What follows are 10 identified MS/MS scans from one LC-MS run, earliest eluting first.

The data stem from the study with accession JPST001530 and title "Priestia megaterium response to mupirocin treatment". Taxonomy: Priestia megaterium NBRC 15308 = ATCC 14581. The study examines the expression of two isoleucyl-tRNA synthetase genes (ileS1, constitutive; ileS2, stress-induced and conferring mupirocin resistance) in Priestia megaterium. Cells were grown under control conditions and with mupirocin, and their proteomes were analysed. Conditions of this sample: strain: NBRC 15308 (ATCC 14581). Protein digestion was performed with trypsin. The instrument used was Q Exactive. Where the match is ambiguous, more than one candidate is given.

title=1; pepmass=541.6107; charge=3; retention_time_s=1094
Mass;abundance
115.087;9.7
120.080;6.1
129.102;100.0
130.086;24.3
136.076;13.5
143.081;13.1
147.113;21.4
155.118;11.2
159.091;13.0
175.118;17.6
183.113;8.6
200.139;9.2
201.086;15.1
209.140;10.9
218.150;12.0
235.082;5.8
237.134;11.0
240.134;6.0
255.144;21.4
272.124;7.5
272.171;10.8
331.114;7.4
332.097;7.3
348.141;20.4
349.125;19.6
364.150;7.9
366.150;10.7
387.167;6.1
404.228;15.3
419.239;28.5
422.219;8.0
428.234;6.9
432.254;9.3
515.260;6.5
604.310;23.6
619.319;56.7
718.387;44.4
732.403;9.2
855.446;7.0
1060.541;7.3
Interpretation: KAAEYAEQKAEWAK
Estimated probability: 99%
Modified residues: none
Molecular formula: C73H111N19O23
Annotated peaks: y1 (147.113), y2 (218.150), y3 (404.228), y5 (604.310), y6 (732.403), y9 (1060.541), b2 (200.139), y1-H2O (129.102), y1-NH3 (130.086), y4-H2O (515.260), y7-NH3++ (422.219), b2-NH3 (183.113), int AAE (272.124), int AEY (364.150), int AEW (387.167), imm(Y) (136.076), imm(W) (159.091)
Further peaks fit a co-eluting peptide: NNHVAEFPR, 2+, precursor 542.27. Ions: y1 (175.118), y2 (272.171), b3 (366.150), y3 (419.239), y5 (619.319), y6 (718.387), y7 (855.446)

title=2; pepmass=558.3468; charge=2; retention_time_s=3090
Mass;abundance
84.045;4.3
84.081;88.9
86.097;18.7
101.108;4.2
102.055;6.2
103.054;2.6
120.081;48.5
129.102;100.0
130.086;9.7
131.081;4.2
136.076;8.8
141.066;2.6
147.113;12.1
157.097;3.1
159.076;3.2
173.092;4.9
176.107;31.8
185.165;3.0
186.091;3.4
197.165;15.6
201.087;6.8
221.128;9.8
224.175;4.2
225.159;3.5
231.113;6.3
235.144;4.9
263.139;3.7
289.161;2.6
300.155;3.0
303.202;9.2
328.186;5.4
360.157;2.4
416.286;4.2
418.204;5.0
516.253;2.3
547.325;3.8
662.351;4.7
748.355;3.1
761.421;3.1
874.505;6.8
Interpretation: KILVDMIGVK
Estimated probability: 99%
Modified residues: none
Molecular formula: C51H94N12O13S
Protein: 3-hexulose-6-phosphate synthase (hxlA, A0A0B6A5I4)
Annotated peaks: y1 (147.113), y3 (303.202), y4 (416.286), y5 (547.325), y6 (662.351), y7 (761.421), y8 (874.505), y1-H2O (129.102), y1-NH3 (130.086), b2-H2O (224.175), b2-NH3 (225.159), a1 (101.108), imm(K-NH3) (84.081), imm(L/I) (86.097)

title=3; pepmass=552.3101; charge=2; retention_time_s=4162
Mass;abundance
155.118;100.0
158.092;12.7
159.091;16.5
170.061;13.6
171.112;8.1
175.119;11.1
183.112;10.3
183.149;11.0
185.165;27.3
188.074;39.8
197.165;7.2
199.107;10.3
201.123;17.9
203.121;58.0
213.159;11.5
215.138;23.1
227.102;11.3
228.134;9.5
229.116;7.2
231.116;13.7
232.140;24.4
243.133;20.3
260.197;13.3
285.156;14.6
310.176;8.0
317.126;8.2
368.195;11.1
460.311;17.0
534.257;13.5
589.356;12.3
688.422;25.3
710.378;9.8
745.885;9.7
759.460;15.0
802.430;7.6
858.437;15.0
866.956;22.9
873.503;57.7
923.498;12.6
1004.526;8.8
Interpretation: VMNAVESLLK
Estimated probability: 99%
Modified residues: none
Molecular formula: C48H86N12O15S
Protein: tRNA threonylcarbamoyl adenosine modification protein YeaZ (yeaZ, A0A0B6ATK9)
Annotated peaks: y2 (260.197), y4 (460.311), y5 (589.356), y6 (688.422), y7 (759.460), y8 (873.503), b2 (231.116), a2 (203.121), int NAV (285.156), int MNA (317.126)

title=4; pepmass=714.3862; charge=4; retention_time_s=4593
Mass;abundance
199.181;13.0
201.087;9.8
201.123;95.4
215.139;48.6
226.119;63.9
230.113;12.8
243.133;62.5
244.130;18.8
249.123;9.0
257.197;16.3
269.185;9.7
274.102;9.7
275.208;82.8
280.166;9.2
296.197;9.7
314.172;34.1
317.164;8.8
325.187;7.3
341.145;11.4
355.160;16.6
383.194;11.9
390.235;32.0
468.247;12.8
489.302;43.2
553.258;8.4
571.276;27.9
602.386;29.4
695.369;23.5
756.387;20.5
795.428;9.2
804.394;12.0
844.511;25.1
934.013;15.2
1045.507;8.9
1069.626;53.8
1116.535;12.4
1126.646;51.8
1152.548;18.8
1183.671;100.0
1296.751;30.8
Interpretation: SIIEAASMGKPSIGTDIGGPQELIVDKK
Estimated probability: 90%
Modified residues: none
Molecular formula: C124H212N32O42S
Protein: Glycosyl transferases group 1 family protein (BG04_3428, A0A0B6APD5)
Annotated peaks: y2 (275.208), y3 (390.235), y4 (489.302), y5 (602.386), y7 (844.511), y9 (1069.626), y10 (1126.646), y11 (1183.671), y12 (1296.751), y18++ (934.013), b2 (201.123), y2-H2O (257.197), b3-H2O (296.197), int EA (201.087), int IE-CO (215.139), int PQ (226.119), int AAS (230.113), int IE (243.133), int DK (244.130), int GTD (274.102), int IEA (314.172), int MGK (317.164), int IGGP (325.187), int PQE (355.160), int PQEL (468.247), int PSIGTD (571.276)

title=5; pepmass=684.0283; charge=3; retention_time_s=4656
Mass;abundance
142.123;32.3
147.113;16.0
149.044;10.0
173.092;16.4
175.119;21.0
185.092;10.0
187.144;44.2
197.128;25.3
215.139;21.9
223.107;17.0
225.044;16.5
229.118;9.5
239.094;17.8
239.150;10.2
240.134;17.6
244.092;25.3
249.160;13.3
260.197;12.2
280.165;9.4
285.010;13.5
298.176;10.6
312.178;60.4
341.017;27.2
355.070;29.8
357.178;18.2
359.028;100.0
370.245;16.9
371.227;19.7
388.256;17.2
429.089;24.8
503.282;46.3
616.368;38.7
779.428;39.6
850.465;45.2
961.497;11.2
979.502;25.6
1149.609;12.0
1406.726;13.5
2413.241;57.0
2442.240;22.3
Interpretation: ITTAEQKEAVEAYLDQIK
Estimated probability: 99%
Modified residues: none
Molecular formula: C90H148N22O32
Protein: Leucine--tRNA ligase (leuS, A0A0B6AX58)
Annotated peaks: y1 (147.113), y2 (260.197), y3 (388.256), y4 (503.282), y5 (616.368), y6 (779.428), y7 (850.465), y8 (979.502), y10 (1149.609), b2 (215.139), y3-H2O (370.245), y3-NH3 (371.227), y8-H2O (961.497), b2-H2O (197.128), b3-H2O (298.176), a2 (187.144), int TA (173.092), int VE (229.118), int DQ (244.092), int LDQ (357.178)

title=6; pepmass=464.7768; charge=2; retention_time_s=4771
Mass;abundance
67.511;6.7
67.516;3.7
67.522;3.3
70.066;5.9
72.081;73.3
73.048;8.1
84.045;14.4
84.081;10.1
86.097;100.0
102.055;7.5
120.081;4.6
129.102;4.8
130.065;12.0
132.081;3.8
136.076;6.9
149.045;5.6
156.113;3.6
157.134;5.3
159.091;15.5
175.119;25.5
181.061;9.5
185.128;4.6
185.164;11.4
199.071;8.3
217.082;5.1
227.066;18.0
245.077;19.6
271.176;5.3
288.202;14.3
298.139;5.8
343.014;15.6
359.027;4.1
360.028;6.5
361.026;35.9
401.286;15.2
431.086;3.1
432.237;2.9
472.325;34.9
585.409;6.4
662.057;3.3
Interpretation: EDVLAILR
Estimated probability: 99%
Modified residues: none
Molecular formula: C41H73N11O13
Protein: Iron-containing alcohol dehydrogenase family protein (BG04_1934, A0A0B6AMT8)
Annotated peaks: y1 (175.119), y2 (288.202), y3 (401.286), y4 (472.325), y5 (585.409), b2 (245.077), y2-NH3 (271.176), b2-H2O (227.066), a1 (102.055), a2 (217.082), int LA-CO (157.134), int LA (185.128), imm(V) (72.081), imm(E-H2O) (84.045), imm(L/I) (86.097)

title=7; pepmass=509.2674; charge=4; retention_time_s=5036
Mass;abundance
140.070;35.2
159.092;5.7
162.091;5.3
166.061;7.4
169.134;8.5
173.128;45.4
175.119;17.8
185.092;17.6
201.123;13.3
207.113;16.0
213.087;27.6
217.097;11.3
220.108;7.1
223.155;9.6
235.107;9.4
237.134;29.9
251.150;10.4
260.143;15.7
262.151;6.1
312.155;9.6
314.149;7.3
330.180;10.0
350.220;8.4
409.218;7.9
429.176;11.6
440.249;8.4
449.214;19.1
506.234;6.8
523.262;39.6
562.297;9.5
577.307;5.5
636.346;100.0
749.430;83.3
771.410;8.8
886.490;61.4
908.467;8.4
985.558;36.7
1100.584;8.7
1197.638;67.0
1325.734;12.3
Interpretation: ETFSIMKPDVHILNFSR
Estimated probability: 99%
Modified residues: none
Molecular formula: C92H144N24O26S
Protein: D-3-phosphoglycerate dehydrogenase (BG04_4795, A0A0B6AKI6)
Annotated peaks: y1 (175.119), y2 (262.151), y3 (409.218), y4 (523.262), y5 (636.346), y6 (749.430), y7 (886.490), y8 (985.558), y9 (1100.584), y10 (1197.638), y11 (1325.734), y4-NH3 (506.234), b2-H2O (213.087), int SI-CO (173.128), int SI (201.123), int FS-CO (207.113), int FS-H2O (217.097), int HI-CO (223.155), int FS (235.107), int VH (237.134), int HI (251.150), int MK (260.143), int PDV (312.155), int VHI (350.220), int KPDV (440.249), int PDVH (449.214), int PDVHI (562.297)

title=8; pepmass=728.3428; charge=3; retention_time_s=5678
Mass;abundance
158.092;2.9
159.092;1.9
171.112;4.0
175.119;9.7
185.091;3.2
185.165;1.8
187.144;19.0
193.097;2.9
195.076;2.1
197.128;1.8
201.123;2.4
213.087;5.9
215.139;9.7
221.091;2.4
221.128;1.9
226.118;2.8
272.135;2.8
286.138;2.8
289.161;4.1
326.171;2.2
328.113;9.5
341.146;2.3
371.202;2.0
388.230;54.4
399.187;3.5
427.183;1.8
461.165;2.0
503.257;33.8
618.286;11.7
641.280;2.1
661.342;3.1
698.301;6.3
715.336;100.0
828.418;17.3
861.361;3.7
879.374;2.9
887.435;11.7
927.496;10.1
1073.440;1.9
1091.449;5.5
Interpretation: TLADEEGYETFVIPDDVGGR
Estimated probability: 99%
Modified residues: none
Molecular formula: C95H143N23O36
Protein: Glucose-6-phosphate isomerase (pgi, A0A0B6ARQ1)
Annotated peaks: y1 (175.119), y3 (289.161), y4 (388.230), y5 (503.257), y6 (618.286), y7 (715.336), y8 (828.418), y9 (927.496), b2 (215.139), b8 (879.374), y1-NH3 (158.092), y3-NH3 (272.135), y4-NH3 (371.202), b2-H2O (197.128), b6-H2O (641.280), b7-H2O (698.301), b8-H2O (861.361), b10-H2O (1091.449), a2 (187.144), int PD-CO (185.091), int GY-CO (193.097), int PD (213.087), int GY (221.091), int IPD (326.171), int PDD (328.113), int PDDV (427.183)

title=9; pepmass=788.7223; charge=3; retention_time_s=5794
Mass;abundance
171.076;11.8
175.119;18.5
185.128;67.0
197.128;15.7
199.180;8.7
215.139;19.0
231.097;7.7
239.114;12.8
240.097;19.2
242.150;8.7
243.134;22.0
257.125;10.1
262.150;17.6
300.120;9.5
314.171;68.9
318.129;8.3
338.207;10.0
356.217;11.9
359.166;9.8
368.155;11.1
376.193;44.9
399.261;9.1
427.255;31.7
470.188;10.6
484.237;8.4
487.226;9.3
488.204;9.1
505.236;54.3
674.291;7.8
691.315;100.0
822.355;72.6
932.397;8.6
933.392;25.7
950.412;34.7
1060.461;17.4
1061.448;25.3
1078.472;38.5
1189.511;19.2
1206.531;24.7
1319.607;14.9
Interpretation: AIEILSTSTELQQQMWENSR
Estimated probability: 99%
Modified residues: none
Molecular formula: C100H162N28O36S
Protein: Pyridoxal phosphate-dependent acyltransferase family protein (BG04_3849, A0A0B6AI22)
Annotated peaks: y1 (175.119), y2 (262.150), y3 (376.193), y4 (505.236), y5 (691.315), y6 (822.355), y7 (950.412), y8 (1078.472), y9 (1206.531), y10 (1319.607), b2 (185.128), b3 (314.171), b4 (427.255), y3-NH3 (359.166), y4-H2O (487.226), y4-NH3 (488.204), y5-NH3 (674.291), y7-H2O (932.397), y7-NH3 (933.392), y8-H2O (1060.461), y8-NH3 (1061.448), y9-NH3 (1189.511), a4 (399.261), int IE-CO (215.139), int TE (231.097), int LQ (242.150), int IE (243.134), int QQ (257.125), int MW (318.129), int IEI-H2O (338.207), int IEI (356.217)

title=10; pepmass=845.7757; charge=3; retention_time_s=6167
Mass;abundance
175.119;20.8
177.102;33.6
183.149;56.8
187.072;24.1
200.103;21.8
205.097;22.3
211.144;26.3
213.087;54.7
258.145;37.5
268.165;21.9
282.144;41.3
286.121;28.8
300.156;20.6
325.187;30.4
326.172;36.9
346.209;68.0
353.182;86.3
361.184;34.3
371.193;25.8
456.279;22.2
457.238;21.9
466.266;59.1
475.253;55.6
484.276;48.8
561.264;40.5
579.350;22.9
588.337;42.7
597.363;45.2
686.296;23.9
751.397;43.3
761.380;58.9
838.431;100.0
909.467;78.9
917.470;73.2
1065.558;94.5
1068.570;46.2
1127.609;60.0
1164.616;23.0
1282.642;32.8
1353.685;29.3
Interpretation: EGLALINGTQAMTAVGVASYLEAQK
Estimated probability: 99%
Modified residues: none
Molecular formula: C110H183N29O37S
Protein: Histidine ammonia-lyase (hutH, A0A0B6AVK9)
Annotated peaks: y3 (346.209), y4 (475.253), y5 (588.337), y6 (751.397), y7 (838.431), y8 (909.467), y10 (1065.558), b2 (187.072), b3 (300.156), b4 (371.193), b5 (484.276), b6 (597.363), b11 (1068.570), y2-NH3 (258.145), y4-H2O (457.238), y15-NH3++ (761.380), b3-H2O (282.144), b4-H2O (353.182), b5-H2O (466.266), b6-H2O (579.350), b13-H2O (1282.642), b14-H2O (1353.685), a5 (456.279), int QA (200.103)
Further peaks fit a co-eluting peptide: GFIPDIVTDQTSAHDPLNGYLPIGVSLAEGER, 4+, precursor 846.18. Ions: y1 (175.119), b2 (205.097), y3 (361.184), y5 (561.264), y9 (917.470), y11 (1127.609)